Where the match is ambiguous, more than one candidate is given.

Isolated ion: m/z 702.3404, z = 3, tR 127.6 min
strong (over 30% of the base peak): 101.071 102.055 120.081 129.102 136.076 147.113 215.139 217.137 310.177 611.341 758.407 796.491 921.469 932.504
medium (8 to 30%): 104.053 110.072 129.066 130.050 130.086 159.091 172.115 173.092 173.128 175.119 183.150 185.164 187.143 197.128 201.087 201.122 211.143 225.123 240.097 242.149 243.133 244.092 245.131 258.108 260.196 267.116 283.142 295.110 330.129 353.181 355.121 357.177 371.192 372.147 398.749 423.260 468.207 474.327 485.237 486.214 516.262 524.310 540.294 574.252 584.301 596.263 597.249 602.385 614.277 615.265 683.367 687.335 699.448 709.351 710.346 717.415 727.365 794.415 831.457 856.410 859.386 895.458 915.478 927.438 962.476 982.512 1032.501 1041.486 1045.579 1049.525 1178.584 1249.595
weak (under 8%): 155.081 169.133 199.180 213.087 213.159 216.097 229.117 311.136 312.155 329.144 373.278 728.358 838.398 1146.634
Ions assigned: y1 +K 147.113, y2 +Y 310.177, y3 +L 423.260, y4 +T 524.310, y5 +S 611.341, y6 +F 758.407, y7 +Y 921.469, y8 +Q 1049.525, y9 +E 1178.584, y10 +A 1249.595, b2 +EL 243.133, b3 +Q 371.192, b4 +D 486.214, b5 +Q 614.277, b6 +L 727.365, b7 +E 856.410, b8 +A 927.438, y1-18 129.102, y1-17 130.086, y8-17 1032.501, y8-18^2 516.262, y14-17^2 859.386, b2-18 225.123, b3-18 353.181, b4-18 468.207, b5-18 596.263, b5-17 597.249, b6-18 709.351, b6-17 710.346, b7-18 838.398, a1 102.055, a2 215.139, internal EA-28 173.092, internal EA 201.087, internal QD-28 216.097, internal EQ-18 240.097, internal LQ 242.149, internal QD 244.092, internal EQ 258.108, internal AEQ-18 311.136, internal AEQ 329.144, internal EAE 330.129, internal LQD 357.177, internal LQDQ 485.237, immonium Q 101.071, immonium F 120.081, immonium Y 136.076
Peptide call: ELQDQLEAEQYFSTLYK (confident)
Modifications: none; Chemical formula: C95H141N21O33; Precursor error: -0.3 ppm; Share of listed intensity explained: 58%; Backbone bonds with an ion: 15 of 16; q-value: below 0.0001; Measured neutral mass: 2103.999 Da; Stretches of unproven order: E1-L2

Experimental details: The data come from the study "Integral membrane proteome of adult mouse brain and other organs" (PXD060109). Organism: Mus musculus. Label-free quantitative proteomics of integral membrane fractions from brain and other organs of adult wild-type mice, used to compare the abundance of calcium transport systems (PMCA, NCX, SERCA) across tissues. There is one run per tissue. Conditions of this sample: genotype: wild type; material: spleen; extract: integral membrane fraction (carbonate-extracted); time: adult. Digestion of the proteins employed trypsin.